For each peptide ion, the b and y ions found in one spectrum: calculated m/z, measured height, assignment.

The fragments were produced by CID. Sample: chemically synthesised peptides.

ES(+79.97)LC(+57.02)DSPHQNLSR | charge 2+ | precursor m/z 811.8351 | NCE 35
[489.278,20] y4+
[607.273,30] y10++
[617.337,20] y5+
[663.815,40] y11++
[747.314,20] y12++
[754.395,999] y6+
[851.448,40] y7+
[938.480,60] y8+

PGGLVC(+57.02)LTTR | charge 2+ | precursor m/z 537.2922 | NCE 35
[155.081,27] b2+
[175.119,40] y1+
[212.103,160] b3+
[276.167,107] y2+
[325.187,400] b4+
[375.202,27] y6++
[377.214,186] y3+
[424.255,426] b5+
[431.744,13] y7++
[460.255,40] y8++
[488.766,40] y9++
[490.298,240] y4+
[584.286,93] b6+
[650.329,999] y5+
[697.370,67] b7+
[749.397,733] y6+
[798.418,53] b8+
[862.482,80] y7+
[899.466,40] b9+
[919.503,213] y8+
[976.524,280] y9+

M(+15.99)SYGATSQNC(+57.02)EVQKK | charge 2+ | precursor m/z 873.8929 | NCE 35
[398.138,30] b3+
[403.266,50] y3+
[502.335,30] y4+
[526.197,40] b5+
[611.298,40] y10++
[627.244,30] b6+
[631.377,50] y5+
[675.328,130] y12++
[756.859,110] y13++
[791.408,80] y6+
[800.840,120] b14++
[842.335,999] b8+
[905.451,110] y7+
[956.378,30] b9+
[1033.510,40] y8+
[1116.408,20] b10+
[1120.542,140] y9+
[1221.589,210] y10+
[1245.451,50] b11+
[1292.626,50] y11+
[1344.520,50] b12+
[1349.648,140] y12+
[1472.578,30] b13+
[1600.673,50] b14+

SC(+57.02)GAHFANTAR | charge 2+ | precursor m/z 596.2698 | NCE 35
[175.119,30] y1+
[246.156,60] y2+
[248.070,60] b2+
[266.646,20] y5++
[305.091,110] b3+
[330.632,10] b6++
[347.204,60] y3+
[376.129,70] b4+
[408.709,420] y7++
[444.228,90] y8++
[461.247,190] y4+
[472.738,410] y9++
[473.695,160] b9++
[509.214,10] b10++
[513.187,390] b5+
[532.284,759] y5+
[552.754,260] y10++
[660.256,280] b6+
[679.352,999] y6+
[731.293,120] b7+
[816.411,719] y7+
[845.336,70] b8+
[887.448,90] y8+
[944.470,350] y9+
[946.384,40] b9+
[1017.421,80] b10+

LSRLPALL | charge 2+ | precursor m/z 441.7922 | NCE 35
[132.102,90] y1+
[245.186,210] y2+
[319.703,60] b6++
[341.734,20] y6++
[376.245,999] b7++
[385.250,10] y7++
[413.276,70] y4+
[526.360,20] y5+
[567.361,20] b5+
[638.398,450] b6+
[751.482,659] b7+

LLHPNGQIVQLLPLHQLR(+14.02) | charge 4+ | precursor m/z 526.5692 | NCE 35
[189.135,40] y1+
[227.175,40] b2+
[231.147,10] b4++
[259.829,10] y6+++
[284.172,20] y4++
[288.169,40] b5++
[297.524,30] y7+++
[302.219,50] y2+
[340.714,30] y5++
[364.234,20] b3+
[377.905,130] y9+++
[380.709,100] b7++
[389.240,160] y6++
[410.928,360] y10+++
[430.277,80] y3+
[437.251,240] b8++
[445.782,210] y7++
[448.622,110] y11+++
[461.287,20] b4+
[486.785,430] b9++
[491.308,130] y12+++
[502.324,509] y8++
[510.316,160] y13+++
[548.330,30] y14+++
[550.814,180] b10++
[558.667,130] b15+++
[566.353,999] y9++
[567.336,120] y4+
[575.330,60] b5+
[580.681,70] y15+++
[601.353,220] b16+++
[607.356,180] b11++
[615.888,280] y10++
[626.367,270] y16+++
[632.352,30] b6+
[639.047,40] b17+++
[663.898,120] b12++
[672.430,90] y11++
[680.420,10] y5+
[712.425,20] b13++
[736.459,30] y12++
[760.410,100] b7+
[764.970,20] y13++
[768.967,10] b14++
[777.473,30] y6+
[821.991,10] y14++
[837.496,10] b15++
[870.518,10] y15++
[873.494,190] b8+
[972.562,20] b9+

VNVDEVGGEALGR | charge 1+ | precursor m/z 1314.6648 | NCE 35
[416.262,80] y4+
[557.257,20] b5+
[602.326,30] y6+
[656.325,20] b6+
[659.347,40] y7+
[758.416,270] y8+
[887.458,999] y9+
[899.411,20] b9+
[970.448,30] b10+
[1002.485,50] y10+
[1083.532,20] b11+
[1101.553,50] y11+
[1215.596,20] y12+